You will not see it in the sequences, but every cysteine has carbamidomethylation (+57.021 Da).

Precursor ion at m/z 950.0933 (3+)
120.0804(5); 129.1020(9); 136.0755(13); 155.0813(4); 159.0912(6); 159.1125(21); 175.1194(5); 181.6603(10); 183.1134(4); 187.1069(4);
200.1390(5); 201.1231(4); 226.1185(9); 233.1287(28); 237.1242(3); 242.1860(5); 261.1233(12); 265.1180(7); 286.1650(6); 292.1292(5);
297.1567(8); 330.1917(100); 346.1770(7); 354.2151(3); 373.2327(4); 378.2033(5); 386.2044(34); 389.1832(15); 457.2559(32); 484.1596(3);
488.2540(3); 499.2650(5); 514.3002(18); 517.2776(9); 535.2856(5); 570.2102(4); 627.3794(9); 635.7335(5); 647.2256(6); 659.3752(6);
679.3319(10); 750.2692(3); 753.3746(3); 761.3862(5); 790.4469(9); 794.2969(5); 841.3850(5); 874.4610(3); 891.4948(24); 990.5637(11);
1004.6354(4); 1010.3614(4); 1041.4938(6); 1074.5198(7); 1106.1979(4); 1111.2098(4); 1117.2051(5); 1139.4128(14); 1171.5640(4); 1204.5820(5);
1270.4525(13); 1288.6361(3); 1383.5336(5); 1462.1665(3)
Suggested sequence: GCEHYFTDEMLDCSLVTYLKPGAAA
Estimated confidence: 0.99
Modifications: only the fixed ones; Elemental formula: C124H186N30O41S3; Precursor mass error: +0.9 ppm; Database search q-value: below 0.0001; Stretches of unproven order: G1-H4, T7-D8, D12-L15, P21-A25
What each peak is: 120.0804 is immonium F | 136.0755 is immonium Y | 226.1185 is int(PGA) | 297.1567 is int(PGAA) | 354.2151 is int(KPGA) | 378.2033 is int(TYL) | 386.2044 is y5 | 484.1596 is b4 | 514.3002 is y6 | 570.2102 is b9²⁺ | 627.3794 is y7 | 635.7335 is b10²⁺ | 647.2256 is b5 | 790.4469 is y8 | 794.2969 is b6 | 874.4610 is y9-NH3 | 891.4948 is y9 | 990.5637 is y10 | 1010.3614 is b8 | 1139.4128 is b9 | 1270.4525 is b10 | 1383.5336 is b11

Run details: Derived from Mycobacterium tuberculosis H37Rv. Proteins were cut into peptides with trypsin. Data acquired on Orbitrap Eclipse.